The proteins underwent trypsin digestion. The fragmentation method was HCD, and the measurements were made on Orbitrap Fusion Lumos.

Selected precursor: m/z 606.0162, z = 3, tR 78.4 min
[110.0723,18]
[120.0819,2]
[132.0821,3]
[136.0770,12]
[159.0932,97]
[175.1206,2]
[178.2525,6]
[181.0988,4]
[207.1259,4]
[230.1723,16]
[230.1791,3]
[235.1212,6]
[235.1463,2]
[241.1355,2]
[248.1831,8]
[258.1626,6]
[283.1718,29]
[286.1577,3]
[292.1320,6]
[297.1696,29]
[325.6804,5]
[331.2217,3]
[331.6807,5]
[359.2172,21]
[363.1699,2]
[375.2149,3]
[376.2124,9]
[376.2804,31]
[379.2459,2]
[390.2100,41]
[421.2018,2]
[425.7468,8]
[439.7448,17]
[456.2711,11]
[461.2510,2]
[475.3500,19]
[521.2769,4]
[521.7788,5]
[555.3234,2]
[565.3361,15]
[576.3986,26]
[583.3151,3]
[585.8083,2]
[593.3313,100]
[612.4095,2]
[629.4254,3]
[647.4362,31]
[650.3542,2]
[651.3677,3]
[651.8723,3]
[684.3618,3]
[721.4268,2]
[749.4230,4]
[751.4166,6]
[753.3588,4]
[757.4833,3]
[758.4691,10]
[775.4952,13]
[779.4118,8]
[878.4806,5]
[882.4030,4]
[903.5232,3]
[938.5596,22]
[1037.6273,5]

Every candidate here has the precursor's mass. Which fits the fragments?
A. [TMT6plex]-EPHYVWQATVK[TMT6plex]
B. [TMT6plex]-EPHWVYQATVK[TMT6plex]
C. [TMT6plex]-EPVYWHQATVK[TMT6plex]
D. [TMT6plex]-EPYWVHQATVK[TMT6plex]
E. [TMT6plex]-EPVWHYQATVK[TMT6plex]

B fits best. A count of matched b and y ions gives 10 for A, 16 for B, 9 for C, 8 for D and 12 for E.

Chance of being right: 99%
Fragment ions:
  593.3313 b3
  159.0932 imm W
  390.2100 b4²⁺
  376.2804 y1
  647.4362 y4
  297.1696 b3²⁺
  576.3986 y3
  938.5596 y6
  359.2172 b1
  475.3500 y2
  110.0723 imm H
  439.7448 b5²⁺
  230.1723 tag ion
  565.3361 a3
  775.4952 y5
  136.0770 imm Y
  456.2711 b2
  758.4691 y5-NH3
  779.4118 b4
  292.1320 internal YQ
  235.1212 internal PH
  751.4166 a4
  258.1626 internal WV-CO
  878.4806 b5
  521.7788 b6²⁺ isotope
  1037.6273 y7
  521.2769 b6²⁺
  207.1259 internal PH-CO
  331.2217 a1
  629.4254 y4-H2O
  757.4833 y5-H2O
  286.1577 internal WV
  363.1699 internal YQA
  421.2018 internal PHW
  379.2459 y5-H2O²⁺